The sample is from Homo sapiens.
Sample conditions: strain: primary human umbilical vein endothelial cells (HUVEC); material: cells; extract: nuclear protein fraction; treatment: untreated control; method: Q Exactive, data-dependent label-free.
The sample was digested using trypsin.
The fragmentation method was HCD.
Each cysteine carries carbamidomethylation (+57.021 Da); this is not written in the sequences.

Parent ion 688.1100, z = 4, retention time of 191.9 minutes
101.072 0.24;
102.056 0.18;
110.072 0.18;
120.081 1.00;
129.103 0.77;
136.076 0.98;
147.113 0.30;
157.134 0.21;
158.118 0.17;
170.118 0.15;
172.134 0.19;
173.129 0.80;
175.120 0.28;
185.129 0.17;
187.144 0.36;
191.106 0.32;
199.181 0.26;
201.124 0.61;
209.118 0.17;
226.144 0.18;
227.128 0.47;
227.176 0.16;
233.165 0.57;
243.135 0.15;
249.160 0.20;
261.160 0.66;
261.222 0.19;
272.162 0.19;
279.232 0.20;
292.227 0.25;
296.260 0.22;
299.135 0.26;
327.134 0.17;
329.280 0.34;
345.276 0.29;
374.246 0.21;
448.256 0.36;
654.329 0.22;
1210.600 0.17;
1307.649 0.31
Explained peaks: 147.11 y1 +K, 1210.60 y10, 1307.65 y11 +P, 654.33 y11++, 261.16 b2 +LF, 374.25 b3 +L, 129.10 y1-H2O, 233.17 a2, 101.07 Imm-Q, 102.06 Imm-E, 120.08 Imm-F, 136.08 Imm-Y
Ranked matches:
- LFLIYYISTQQAPSEADLEQYKK as its M+1 isotope - possible, 60%
Observed mass: 2748.411 Da (M+1 peak)